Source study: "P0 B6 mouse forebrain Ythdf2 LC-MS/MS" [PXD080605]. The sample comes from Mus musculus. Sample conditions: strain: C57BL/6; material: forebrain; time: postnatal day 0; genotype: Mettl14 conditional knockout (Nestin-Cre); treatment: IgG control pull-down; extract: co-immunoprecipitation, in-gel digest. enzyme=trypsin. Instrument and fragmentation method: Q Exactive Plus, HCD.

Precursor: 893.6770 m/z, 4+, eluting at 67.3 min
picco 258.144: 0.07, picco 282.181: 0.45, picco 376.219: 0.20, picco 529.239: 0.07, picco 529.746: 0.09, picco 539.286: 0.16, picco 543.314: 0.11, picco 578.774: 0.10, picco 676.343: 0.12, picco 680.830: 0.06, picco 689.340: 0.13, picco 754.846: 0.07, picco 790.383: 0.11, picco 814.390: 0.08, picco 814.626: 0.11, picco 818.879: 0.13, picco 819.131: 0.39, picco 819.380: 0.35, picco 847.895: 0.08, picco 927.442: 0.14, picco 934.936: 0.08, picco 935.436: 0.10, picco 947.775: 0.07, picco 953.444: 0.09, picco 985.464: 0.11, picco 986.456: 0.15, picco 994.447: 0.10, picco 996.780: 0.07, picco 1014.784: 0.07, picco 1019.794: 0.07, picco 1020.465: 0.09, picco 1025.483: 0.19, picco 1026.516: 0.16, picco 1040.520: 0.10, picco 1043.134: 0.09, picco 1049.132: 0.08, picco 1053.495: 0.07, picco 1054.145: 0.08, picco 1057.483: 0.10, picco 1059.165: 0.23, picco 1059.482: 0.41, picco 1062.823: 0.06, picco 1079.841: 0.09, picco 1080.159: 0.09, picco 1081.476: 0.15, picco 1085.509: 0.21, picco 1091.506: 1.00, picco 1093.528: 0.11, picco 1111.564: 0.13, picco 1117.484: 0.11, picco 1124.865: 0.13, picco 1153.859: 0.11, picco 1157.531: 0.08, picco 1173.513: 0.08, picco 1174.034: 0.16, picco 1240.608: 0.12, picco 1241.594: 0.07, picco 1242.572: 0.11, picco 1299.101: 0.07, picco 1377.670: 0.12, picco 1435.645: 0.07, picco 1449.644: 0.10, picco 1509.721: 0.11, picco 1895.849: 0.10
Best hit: LSVPTSEWQRGDVFTC(pam)SVMHEALHNHYTQK
Confidence: 85%
Competing matches: something else (15%)
Modified residues: propionamide on C16 | Mass error: +0.5 ppm | Neutral mass: 3570.679 Da | Order not fixed by the main ion series: L1-V3, S6-E7, W8-F14, S17-V18, T28-K30
Explained peaks: y(3) = 376.22 | y(4) = 539.29 | y(5) = 676.34 | y(6) = 790.38 | y(7) = 927.44 | y(8) = 1040.52 | y(9) = 1111.56 | y(10) = 1240.61 | y(11) = 1377.67 | y(11)++ = 689.34 | y(12)++ = 754.85 | y(14)++ = 847.90 | y(15)++ = 934.94 | y(16)++ = 985.46 | y(23)+++ = 953.44 | y(25)+++ = 1025.48 | y(26)+++ = 1059.17 | y(27)+++ = 1091.51 | y(27)++++ = 818.88 | y(2)-NH3 = 258.14 | y(11)-NH3++ = 680.83 | b(3)-H2O = 282.18 | b(20)-H2O++ = 1157.53 | y(27)++++ isotope = 819.13 | y(27)++++ 2nd isotope = 819.38 | y(15)++ isotope = 935.44